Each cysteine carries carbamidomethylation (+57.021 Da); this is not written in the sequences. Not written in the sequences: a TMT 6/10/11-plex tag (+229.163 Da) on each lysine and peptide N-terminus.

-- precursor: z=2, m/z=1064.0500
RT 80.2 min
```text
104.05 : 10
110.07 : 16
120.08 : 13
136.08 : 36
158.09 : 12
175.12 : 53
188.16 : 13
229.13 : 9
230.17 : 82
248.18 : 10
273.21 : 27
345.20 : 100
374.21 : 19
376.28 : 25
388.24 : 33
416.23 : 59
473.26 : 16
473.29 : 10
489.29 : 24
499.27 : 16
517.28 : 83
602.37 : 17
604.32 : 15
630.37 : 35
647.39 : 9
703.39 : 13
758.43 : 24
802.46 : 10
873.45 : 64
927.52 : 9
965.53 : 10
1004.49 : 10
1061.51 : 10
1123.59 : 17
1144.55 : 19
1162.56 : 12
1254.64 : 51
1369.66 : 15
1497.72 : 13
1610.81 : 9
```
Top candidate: DATLQDMGTYVVMVGAAR
Reliability: secure, 99%
Monoisotopic mass: 2126.0703 Da
Mass error: +7.1 ppm
Intensity explained: 87%
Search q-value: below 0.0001
Source protein: Titin (Ttn, A2ASS6)
Measured neutral mass: 2126.085 Da
Peak labels:
```text
104.05 : 10 = imm. M
110.07 : 16 = none
120.08 : 13 = none
136.08 : 36 = imm. Y
158.09 : 12 = y1-NH3
175.12 : 53 = y1
188.16 : 13 = none
229.13 : 9 = y2-NH3
230.17 : 82 = cleaved tag
248.18 : 10 = none
273.21 : 27 = none
345.20 : 100 = b1
374.21 : 19 = y4
376.28 : 25 = none
388.24 : 33 = a2
416.23 : 59 = b2
473.26 : 16 = none
473.29 : 10 = y5
489.29 : 24 = a3
499.27 : 16 = b3-H2O
517.28 : 83 = b3
602.37 : 17 = a4
604.32 : 15 = y6
630.37 : 35 = b4
647.39 : 9 = none
703.39 : 13 = y7
758.43 : 24 = b5
802.46 : 10 = y8
873.45 : 64 = b6
927.52 : 9 = none
965.53 : 10 = y9
1004.49 : 10 = b7
1061.51 : 10 = b8
1123.59 : 17 = y11
1144.55 : 19 = b9-H2O
1162.56 : 12 = b9
1254.64 : 51 = y12
1369.66 : 15 = y13
1497.72 : 13 = y14
1610.81 : 9 = y15
```

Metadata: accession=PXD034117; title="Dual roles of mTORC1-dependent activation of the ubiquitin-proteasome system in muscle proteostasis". Taxonomy: Mus musculus. Proteins were digested with trypsin. The measurements were made on Q Exactive HF.